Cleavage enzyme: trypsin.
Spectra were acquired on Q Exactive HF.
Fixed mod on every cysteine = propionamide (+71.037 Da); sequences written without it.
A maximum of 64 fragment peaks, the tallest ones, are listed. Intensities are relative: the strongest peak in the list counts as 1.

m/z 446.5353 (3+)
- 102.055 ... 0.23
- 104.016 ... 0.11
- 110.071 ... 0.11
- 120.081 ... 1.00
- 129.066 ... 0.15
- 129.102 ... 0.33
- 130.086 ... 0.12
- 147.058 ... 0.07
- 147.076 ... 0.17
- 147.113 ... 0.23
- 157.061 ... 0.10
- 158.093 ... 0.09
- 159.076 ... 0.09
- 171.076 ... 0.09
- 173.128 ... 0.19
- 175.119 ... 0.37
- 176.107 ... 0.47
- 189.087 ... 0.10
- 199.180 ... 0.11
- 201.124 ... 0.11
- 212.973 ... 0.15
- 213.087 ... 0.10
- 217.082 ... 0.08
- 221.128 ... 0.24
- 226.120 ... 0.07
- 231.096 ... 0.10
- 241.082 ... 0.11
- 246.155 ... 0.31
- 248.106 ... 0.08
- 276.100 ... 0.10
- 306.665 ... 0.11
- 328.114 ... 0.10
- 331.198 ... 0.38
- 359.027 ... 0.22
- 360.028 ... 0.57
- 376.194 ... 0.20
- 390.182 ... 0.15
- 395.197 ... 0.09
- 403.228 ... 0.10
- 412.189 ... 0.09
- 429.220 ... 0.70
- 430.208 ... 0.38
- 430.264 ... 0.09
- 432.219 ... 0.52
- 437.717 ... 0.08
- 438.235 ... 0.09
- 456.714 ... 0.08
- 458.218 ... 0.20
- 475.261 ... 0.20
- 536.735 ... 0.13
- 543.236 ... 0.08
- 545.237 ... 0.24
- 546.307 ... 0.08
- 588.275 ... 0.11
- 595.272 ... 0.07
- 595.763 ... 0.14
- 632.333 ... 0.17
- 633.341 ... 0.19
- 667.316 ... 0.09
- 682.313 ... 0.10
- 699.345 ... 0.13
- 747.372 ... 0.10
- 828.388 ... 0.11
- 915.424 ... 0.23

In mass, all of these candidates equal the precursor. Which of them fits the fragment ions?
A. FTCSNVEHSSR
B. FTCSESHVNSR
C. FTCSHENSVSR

Choice B, FTCSESHVNSR. Per candidate, the matched b and y ions number 6 for A, 10 for B and 6 for C.

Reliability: high
Assignments: immonium E = 102.055, immonium H = 110.071, immonium F = 120.081, y1-NH3 = 158.093, y1 = 175.119, a2 = 221.128, y5++ = 306.665, y3 = 376.194, y8++ = 458.218, y4 = 475.261, y9-NH3++ = 536.735, y9++ = 545.237, y10++ = 595.763, y6 = 699.345, y7 = 828.388, y8 = 915.424